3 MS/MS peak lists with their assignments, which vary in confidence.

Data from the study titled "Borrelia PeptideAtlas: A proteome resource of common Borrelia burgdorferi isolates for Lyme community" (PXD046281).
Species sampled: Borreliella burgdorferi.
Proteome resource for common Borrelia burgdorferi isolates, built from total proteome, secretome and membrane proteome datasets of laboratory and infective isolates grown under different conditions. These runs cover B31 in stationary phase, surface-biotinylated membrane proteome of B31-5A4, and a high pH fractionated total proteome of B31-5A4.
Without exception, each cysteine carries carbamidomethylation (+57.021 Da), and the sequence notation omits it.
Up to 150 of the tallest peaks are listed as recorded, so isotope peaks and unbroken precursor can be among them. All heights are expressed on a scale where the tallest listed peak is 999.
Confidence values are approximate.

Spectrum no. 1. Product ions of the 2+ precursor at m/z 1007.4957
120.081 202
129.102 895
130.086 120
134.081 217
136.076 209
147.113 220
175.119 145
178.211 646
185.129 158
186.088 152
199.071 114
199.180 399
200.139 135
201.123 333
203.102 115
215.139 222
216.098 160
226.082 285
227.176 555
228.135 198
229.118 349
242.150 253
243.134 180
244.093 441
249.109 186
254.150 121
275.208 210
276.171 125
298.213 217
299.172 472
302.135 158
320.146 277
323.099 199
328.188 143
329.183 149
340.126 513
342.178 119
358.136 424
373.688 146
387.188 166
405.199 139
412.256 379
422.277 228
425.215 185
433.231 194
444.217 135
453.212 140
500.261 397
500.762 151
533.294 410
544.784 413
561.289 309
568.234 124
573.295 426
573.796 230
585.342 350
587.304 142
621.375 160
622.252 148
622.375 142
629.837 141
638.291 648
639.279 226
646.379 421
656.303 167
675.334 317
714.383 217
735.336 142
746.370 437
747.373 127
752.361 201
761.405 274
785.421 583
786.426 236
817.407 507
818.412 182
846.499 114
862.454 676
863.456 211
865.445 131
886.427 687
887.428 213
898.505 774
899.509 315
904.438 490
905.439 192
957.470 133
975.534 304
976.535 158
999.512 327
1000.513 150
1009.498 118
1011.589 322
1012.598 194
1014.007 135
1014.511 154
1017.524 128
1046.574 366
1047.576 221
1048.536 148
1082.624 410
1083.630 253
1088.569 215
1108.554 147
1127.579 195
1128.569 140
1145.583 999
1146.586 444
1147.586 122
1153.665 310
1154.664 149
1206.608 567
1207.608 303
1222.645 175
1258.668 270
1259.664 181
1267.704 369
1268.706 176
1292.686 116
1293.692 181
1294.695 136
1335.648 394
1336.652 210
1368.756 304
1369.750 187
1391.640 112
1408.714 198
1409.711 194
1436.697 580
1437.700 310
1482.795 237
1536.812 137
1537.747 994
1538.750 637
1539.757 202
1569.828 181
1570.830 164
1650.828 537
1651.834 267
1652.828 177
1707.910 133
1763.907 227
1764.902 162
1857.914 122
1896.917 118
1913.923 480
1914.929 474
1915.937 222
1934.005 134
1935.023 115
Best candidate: unknown

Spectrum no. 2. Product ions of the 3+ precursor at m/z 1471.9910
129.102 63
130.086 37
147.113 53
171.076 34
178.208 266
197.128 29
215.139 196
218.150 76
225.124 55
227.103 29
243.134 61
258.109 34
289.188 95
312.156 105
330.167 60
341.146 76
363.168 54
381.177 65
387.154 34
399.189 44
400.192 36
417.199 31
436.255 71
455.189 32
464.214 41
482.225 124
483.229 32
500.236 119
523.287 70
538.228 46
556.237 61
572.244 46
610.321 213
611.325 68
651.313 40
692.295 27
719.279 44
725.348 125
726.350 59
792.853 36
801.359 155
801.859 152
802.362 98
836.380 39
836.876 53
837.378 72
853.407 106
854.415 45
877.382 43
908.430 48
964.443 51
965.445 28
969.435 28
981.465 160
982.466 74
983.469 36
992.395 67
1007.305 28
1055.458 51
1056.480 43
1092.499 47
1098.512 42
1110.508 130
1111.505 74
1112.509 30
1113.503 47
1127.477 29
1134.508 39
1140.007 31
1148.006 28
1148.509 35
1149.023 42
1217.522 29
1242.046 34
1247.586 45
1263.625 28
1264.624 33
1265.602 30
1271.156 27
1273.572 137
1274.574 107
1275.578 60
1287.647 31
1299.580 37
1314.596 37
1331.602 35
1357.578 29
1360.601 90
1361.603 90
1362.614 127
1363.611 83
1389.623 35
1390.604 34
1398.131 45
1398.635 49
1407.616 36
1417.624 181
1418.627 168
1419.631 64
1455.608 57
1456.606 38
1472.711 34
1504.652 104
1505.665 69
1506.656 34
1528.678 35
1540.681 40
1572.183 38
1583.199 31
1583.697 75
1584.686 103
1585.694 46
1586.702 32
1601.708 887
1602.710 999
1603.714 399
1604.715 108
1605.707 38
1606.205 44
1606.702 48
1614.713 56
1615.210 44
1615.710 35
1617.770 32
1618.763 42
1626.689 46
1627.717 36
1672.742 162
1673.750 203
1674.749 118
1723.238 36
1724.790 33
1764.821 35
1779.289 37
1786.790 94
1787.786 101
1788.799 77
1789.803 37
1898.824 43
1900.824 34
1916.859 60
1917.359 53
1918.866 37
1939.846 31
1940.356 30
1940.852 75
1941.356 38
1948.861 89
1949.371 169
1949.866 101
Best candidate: EISSTPENNTLSSKEFDTLM(+15.99)SGN(+0.98)QNAPSGSYEQQDSSFAAK - 0.75; else EISSTPENNTLSSKEFDTLM(+15.99)SGNQ(+0.98)NAPSGSYEQQDSSFAAK - 0.10; else EISSTPENNTLSSKEFDTLM(+15.99)SGNQN(+0.98)APSGSYEQQDSSFAAK - 0.10
The fragments leave the site open.
Fragment matches for the leading candidate:
- 129.10: y1-H2O
- 130.09: y1-NH3
- 147.11: y1
- 215.14: a2
- 218.15: y2
- 225.12: b2-H2O
- 227.10: int PE
- 243.13: b2
- 258.11: int EQ
- 289.19: y3
- 312.16: b3-H2O
- 330.17: b3
- 341.15: int PEN
- 399.19: b4-H2O
- 417.20: b4
- 436.26: y4
- 455.19: int PENN
- 482.23: y9-H2O(2+)
- 500.24: b5-H2O
- 523.29: y5
- 556.24: int PENNT
- 610.32: y6
- 611.33: y6 iso1
- 725.35: y7
- 726.35: y7 iso1
- 792.85: y15-NH3(2+)
- 801.36: y15(2+)
- 801.86: y15(2+) iso1
- 802.36: y15(2+) iso2
- 836.38: y8-NH3
- 836.88: y16(2+)
- 837.38: y16(2+) iso1
- 853.41: y8
- 854.42: y8 iso1
- 964.44: y9-NH3
- 965.45: y9-NH3 iso1
- 981.47: y9
- 982.47: y9 iso1
- 983.47: y9 iso2
- 1055.46: b10-H2O
- 1092.50: y10-H2O
- 1110.51: y10
- 1111.51: y10 iso1
- 1112.51: y10 iso2
- 1217.52: y23(2+)
- 1242.05: b23-NH3(2+)
- 1314.60: b24(2+)
- 1362.61: b25-H2O(2+)
- 1398.13: b26-H2O(2+)
- 1398.64: b26-H2O(2+) iso1
- 1417.62: y13
- 1418.63: y13 iso1
- 1419.63: y13 iso2
- 1504.65: y14
- 1505.67: y14 iso1
- 1506.66: y14 iso2
- 1583.70: y15-H2O
- 1584.69: y15-NH3
- 1585.69: y15-NH3 iso1
- 1586.70: y15-NH3 iso2
- 1601.71: y15
- 1602.71: y15 iso1
- 1603.71: y15 iso2
- 1604.72: y15 iso3
- 1614.71: y30(2+)
- 1615.21: y30(2+) iso1
- 1615.71: y30(2+) iso2
- 1617.77: b15
- 1618.76: b15 iso1
- 1672.74: y16
- 1673.75: y16 iso1
- 1674.75: y16 iso2
- 1764.82: b16
- 1786.79: y17
- 1787.79: y17 iso1
- 1788.80: y17 iso2
- 1789.80: y17 iso3
- 1916.86: y36-CH4SO(2+)
- 1917.36: y36-CH4SO(2+) iso1
- 1939.85: y36-H2O(2+)
- 1940.36: y36-H2O(2+) iso1
- 1940.85: y36-H2O(2+) iso2
- 1941.36: y36-H2O(2+) iso3
- 1948.86: y36(2+)
- 1949.37: y36(2+) iso1
- 1949.87: y36(2+) iso2

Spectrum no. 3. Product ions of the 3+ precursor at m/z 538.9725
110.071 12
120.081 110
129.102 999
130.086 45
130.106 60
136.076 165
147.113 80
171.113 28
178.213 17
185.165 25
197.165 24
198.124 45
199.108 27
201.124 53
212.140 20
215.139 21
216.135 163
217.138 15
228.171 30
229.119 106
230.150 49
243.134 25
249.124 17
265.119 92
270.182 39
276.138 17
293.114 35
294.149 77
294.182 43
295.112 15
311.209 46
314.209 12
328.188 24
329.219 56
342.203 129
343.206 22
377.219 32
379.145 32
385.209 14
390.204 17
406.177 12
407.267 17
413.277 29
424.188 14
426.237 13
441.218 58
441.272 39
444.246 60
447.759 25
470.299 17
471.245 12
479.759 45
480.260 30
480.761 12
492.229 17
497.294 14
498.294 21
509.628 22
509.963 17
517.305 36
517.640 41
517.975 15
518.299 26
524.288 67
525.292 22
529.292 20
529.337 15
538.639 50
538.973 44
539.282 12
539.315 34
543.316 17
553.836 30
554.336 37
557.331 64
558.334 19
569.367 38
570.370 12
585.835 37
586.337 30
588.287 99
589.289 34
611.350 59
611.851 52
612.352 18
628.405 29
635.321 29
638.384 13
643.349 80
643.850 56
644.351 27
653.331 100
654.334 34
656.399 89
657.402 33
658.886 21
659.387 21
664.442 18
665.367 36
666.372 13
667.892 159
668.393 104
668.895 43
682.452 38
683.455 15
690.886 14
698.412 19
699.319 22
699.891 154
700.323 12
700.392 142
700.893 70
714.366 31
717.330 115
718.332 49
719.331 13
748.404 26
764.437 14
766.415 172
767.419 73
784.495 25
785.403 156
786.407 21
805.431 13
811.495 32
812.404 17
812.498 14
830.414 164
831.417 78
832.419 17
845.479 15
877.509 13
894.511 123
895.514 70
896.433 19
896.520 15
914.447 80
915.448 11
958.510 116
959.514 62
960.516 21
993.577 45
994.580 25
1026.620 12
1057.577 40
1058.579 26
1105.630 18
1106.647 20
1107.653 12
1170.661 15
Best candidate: SKLDLVKLEFFM(+15.99)K at M+1 - 0.99
Explained intensity: 77% | Bond coverage: 12 of 12
Fragment matches:
- 120.08: F immonium
- 129.10: y1-H2O
- 130.09: y1-NH3
- 130.11: y1-H2O iso1
- 147.11: y1
- 198.12: b2-H2O
- 199.11: b2-NH3
- 216.14: b2
- 217.14: b2 iso1
- 230.15: y2-CH4SO
- 276.14: y2-H2O
- 294.15: y2
- 311.21: b3-H2O
- 328.19: int DLV
- 329.22: b3
- 342.20: int LDL
- 343.21: int LDL iso1
- 377.22: y3-CH4SO
- 390.20: int LEF
- 424.19: y3-NH3
- 426.24: b4-H2O
- 441.22: y3
- 441.27: int LDLV
- 444.25: b4
- 447.76: y7-CH4SO(2+)
- 470.30: int KLDL
- 471.25: y7-NH3(2+)
- 479.76: y7(2+)
- 480.26: y7(2+) iso1
- 480.76: y7(2+) iso2
- 497.29: y8-CH4SO(2+)
- 509.63: y12(3+)
- 509.96: y12(3+) iso1
- 517.31: prec-CH4SO(3+)
- 517.64: prec-CH4SO(3+) iso1
- 517.98: prec-CH4SO(3+) iso2
- 518.30: int KLEF
- 524.29: y4-CH4SO
- 525.29: y4-CH4SO iso1
- 529.29: y8(2+)
- 529.34: a5
- 538.64: prec(3+)
- 538.97: prec(3+) iso1
- 539.32: prec(3+) iso2
- 553.84: y9-CH4SO(2+)
- 554.34: y9-CH4SO(2+) iso1
- 557.33: b5
- 558.33: b5 iso1
- 585.84: y9(2+)
- 586.34: y9(2+) iso1
- 588.29: y4
- 589.29: y4 iso1
- 611.35: y10-CH4SO(2+)
- 611.85: y10-CH4SO(2+) iso1
- 612.35: y10-CH4SO(2+) iso2
- 628.41: a6
- 638.38: b6-H2O
- 643.35: y10(2+)
- 643.85: y10(2+) iso1
- 644.35: y10(2+) iso2
- 653.33: y5-CH4SO
- 654.33: y5-CH4SO iso1
- 656.40: b6
- 657.40: b6 iso1
- 667.89: y11-CH4SO(2+)
- 668.39: y11-CH4SO(2+) iso1
- 668.90: y11-CH4SO(2+) iso2
- 690.89: y11-H2O(2+)
- 699.32: y5-H2O
- 699.89: y11(2+)
- 700.32: y5-H2O iso1
- 700.39: y11(2+) iso1
- 700.89: y11(2+) iso2
- 717.33: y5
- 718.33: y5 iso1
- 719.33: y5 iso2
- 766.42: y6-CH4SO
- 767.42: y6-CH4SO iso1
- 784.50: b7
- 812.40: y6-H2O
- 830.41: y6
- 831.42: y6 iso1
- 832.42: y6 iso2
- 894.51: y7-CH4SO
- 895.51: y7-CH4SO iso1
- 896.52: y7-CH4SO iso2
- 958.51: y7
- 959.51: y7 iso1
- 960.52: y7 iso2
- 993.58: y8-CH4SO
- 994.58: y8-CH4SO iso1
- 1026.62: b9
- 1057.58: y8
- 1058.58: y8 iso1
- 1170.66: y9